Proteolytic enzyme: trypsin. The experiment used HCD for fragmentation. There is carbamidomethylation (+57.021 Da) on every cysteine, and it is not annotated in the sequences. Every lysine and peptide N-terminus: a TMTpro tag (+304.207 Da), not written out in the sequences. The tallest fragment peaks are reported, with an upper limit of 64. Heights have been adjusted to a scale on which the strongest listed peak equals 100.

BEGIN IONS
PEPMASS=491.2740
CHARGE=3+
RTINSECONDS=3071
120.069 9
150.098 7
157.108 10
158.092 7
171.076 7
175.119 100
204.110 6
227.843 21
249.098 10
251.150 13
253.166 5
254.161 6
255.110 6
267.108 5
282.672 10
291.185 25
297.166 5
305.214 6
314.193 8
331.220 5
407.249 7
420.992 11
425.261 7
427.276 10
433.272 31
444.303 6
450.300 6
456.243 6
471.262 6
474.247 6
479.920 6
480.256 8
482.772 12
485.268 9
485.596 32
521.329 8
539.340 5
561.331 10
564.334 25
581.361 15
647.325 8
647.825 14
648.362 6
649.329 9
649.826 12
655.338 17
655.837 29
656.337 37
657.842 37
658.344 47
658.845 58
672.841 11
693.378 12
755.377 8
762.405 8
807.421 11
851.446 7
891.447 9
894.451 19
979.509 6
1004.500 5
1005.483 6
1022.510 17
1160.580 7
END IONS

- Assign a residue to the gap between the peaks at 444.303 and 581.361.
  The distance between the peaks is 137.058, which fits the residue mass of histidine (H), 137.059.

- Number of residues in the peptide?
  The peptide has 9 residues.

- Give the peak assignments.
  175.119 = y1, 331.220 = y2, 444.303 = y3, 581.361 = y4, 291.185 = y4^2, 456.243 = y7^2, 433.272 = b1, 561.331 = b2, 648.362 = b3, 762.405 = b4, 891.447 = b5, 157.108 = y1-H2O, 158.092 = y1-NH3, 314.193 = y2-NH3, 427.276 = y3-NH3, 564.334 = y4-NH3, 282.672 = y4-NH3^2, 693.378 = y5-NH3, 807.421 = y6-NH3, 894.451 = y7-NH3, 1022.510 = y8-NH3, 485.268 = precursor-H2O^3, 485.596 = precursor-NH3^3, 249.098 = EH-H2O internal, 251.150 = HL internal, 267.108 = EH internal, 407.249 = HLR internal, 305.214 = whole tag

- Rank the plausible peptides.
  QQSNEHLRR 99%

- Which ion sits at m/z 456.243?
  The peak at m/z 456.243 is assigned to y7^2, which represents the last 7 residues (SNEHLRR), charge 2+.

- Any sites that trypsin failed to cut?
  Yes; the enzyme missed 1, after R8.